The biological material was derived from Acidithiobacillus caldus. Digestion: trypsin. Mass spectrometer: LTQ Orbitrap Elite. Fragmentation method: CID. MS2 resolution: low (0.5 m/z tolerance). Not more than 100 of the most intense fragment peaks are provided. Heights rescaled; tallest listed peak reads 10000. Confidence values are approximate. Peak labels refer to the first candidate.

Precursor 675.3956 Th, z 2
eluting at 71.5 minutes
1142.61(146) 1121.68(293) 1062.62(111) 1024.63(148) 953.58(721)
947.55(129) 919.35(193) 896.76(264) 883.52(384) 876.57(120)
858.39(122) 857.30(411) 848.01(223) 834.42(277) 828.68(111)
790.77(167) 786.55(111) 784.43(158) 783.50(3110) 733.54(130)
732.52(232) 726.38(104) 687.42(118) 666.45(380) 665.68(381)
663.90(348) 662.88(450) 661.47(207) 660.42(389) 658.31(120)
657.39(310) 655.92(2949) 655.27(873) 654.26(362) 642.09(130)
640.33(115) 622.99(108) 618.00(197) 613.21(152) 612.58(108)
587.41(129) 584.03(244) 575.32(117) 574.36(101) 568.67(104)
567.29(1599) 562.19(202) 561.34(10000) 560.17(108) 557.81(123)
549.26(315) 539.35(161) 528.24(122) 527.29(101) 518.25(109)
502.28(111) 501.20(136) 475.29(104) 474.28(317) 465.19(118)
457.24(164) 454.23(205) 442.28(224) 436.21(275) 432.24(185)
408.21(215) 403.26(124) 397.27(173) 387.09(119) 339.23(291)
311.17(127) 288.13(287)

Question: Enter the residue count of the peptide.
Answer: Peptide length = 13 residues.

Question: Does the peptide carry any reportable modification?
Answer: No.

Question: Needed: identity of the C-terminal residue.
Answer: R = arginine.

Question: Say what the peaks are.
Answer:
m/z 288.13: y2+
m/z 436.21: b5-H2O+
m/z 454.23: b5+
m/z 474.28: y4+
m/z 475.29: y4+ M+1
m/z 549.26: b6-H2O+
m/z 561.34: y11++
m/z 567.29: b6+
m/z 783.50: y7+
m/z 784.43: y7+ M+1
m/z 953.58: y9+
m/z 1121.68: y11+

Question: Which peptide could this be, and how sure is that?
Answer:
- DLPAGLPVLADLR (0.99)

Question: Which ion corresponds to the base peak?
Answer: The peak at m/z 561.34 belongs to y11++, i.e. the last 11 residues (PAGLPVLADLR), charge 2+.

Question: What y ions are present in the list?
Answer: y2, y4, y7, y9 and y11.

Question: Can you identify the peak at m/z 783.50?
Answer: The peak at m/z 783.50 comes from y7+, that is, the last 7 residues (PVLADLR), charge 1+.

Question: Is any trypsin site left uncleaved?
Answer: No.